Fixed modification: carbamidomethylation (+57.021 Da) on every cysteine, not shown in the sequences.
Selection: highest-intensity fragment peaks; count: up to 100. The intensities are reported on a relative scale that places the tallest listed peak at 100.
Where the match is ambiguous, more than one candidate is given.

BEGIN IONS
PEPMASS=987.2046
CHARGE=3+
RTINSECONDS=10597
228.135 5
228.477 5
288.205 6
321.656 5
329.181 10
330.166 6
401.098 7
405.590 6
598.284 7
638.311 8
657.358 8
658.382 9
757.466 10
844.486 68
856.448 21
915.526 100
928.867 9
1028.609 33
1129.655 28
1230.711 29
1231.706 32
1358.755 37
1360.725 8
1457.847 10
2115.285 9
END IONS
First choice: SLSELSGTVAQTVTQVQTTLASVQELLR
Assignment confidence: very likely
Mods: none
Elemental formula: C126H219N35O46
Calculated mass: 2958.5873 Da
Intensity explained: 85%
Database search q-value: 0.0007
Protein: Peroxisomal membrane protein PEX14 (Pex14, Q9R0A0)
Residues: 151-178
Taxon: Mus musculus
Neutral mass: 2958.592 Da
Specificity: one end was not made by the enzyme
Peak labels:
915.526 → y8
844.486 → y7
1358.755 → y12
1028.609 → y9
1231.706 → y11 isotope
1230.711 → y11
1129.655 → y10
856.448 → b9-H2O
757.466 → y6
1457.847 → y13
329.181 → internal-QTV
658.382 → y5
288.205 → y2
330.166 → internal-LSE
228.135 → internal-QV

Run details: The sample comes from Mus musculus. Experimental condition: strain: EMT6; tumor type: breast cancer; extract: membrane-enriched fraction. Digestion was done with trypsin. MS2 spectra: HCD, acquired on Q Exactive.